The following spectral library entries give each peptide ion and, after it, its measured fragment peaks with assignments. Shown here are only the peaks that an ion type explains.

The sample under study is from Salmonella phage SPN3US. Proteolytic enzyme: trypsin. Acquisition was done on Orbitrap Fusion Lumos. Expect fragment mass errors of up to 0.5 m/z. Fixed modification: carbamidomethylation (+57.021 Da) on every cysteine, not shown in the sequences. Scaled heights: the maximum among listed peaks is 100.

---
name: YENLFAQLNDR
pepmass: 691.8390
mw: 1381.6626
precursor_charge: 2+
mz: [120.2, 175.1, 265.1, 275.1, 290.2, 293.2, 404.2, 407.1, 492.2, 517.2, 520.1, 628.2, 645.3, 667.3, 716.3, 717.3, 863.4, 864.4, 976.4, 1073.5, 1090.4, 1091.4]
rel_int: [10.2, 19.9, 41.0, 4.3, 5.2, 43.8, 11.8, 54.0, 11.3, 16.8, 10.4, 7.1, 26.4, 6.4, 81.5, 5.7, 100.0, 10.5, 23.9, 4.7, 35.9, 5.0]
label: ["imm F", "y1", "a2", "b2-H2O", "y2", "b2", "y3", "b3", "a4", "y4", "b4", "y5-NH3", "y5", "b5", "y6", "y6 13C", "y7", "y7 13C", "y8", "y9-NH3", "y9", "y9 13C"]
Estimated confidence: high

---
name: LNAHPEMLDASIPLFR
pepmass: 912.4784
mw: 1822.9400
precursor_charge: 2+
mz: [110.1, 175.1, 211.2, 228.1, 299.2, 305.2, 408.2, 436.2, 515.2, 532.3, 662.3, 694.9, 732.4, 763.4, 793.3, 803.5, 918.4, 1021.4, 1031.6, 1162.5, 1291.6, 1388.6]
rel_int: [79.0, 19.0, 7.8, 21.9, 17.2, 10.2, 99.1, 82.6, 14.1, 29.0, 10.0, 10.4, 8.9, 18.0, 8.5, 50.5, 23.8, 9.1, 15.5, 19.2, 7.8, 100.0]
label: ["imm H", "y1", "b2-NH3", "b2", "b3", "y2-NH3", "a4", "b4", "b5-H2O or y4-NH3", "y4", "b6", "y12++", "y6", "y13++", "b7", "y7", "y8", "b9", "y9", "b11-NH3 or y10", "y11", "y12"]
Estimated confidence: high

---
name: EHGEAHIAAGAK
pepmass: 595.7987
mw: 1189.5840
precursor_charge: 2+
mz: [110.0, 129.2, 147.1, 200.2, 218.2, 239.2, 249.1, 267.1, 275.2, 306.2, 324.1, 346.2, 417.2, 435.1, 453.1, 462.8, 506.2, 524.2, 530.3, 531.3, 586.9, 643.2, 661.2, 667.4, 738.4, 756.3, 827.4, 867.5, 924.4, 925.4, 955.4]
rel_int: [23.9, 33.4, 37.7, 6.3, 21.9, 15.2, 81.0, 83.9, 27.4, 15.3, 12.5, 30.9, 49.7, 24.0, 7.9, 12.2, 15.8, 9.2, 24.9, 67.3, 99.1, 24.2, 14.4, 28.5, 29.2, 10.5, 10.3, 14.7, 100.0, 13.3, 6.4]
label: ["imm H", "y1-H2O", "y1", "y2-H2O", "y2", "a2", "b2-H2O", "b2", "y3", "b3-H2O", "b3", "y4", "y5", "b4-H2O", "b4", "y10++", "b5-H2O", "b5", "y6", "y11++", "prec-H2O++", "b6-H2O", "b6", "y7", "y8", "b7-H2O", "b8-H2O", "y9", "y10", "y10 13C", "b10-H2O"]
Estimated confidence: fairly high
Other contenders: EHGEAHLAAGAK, very low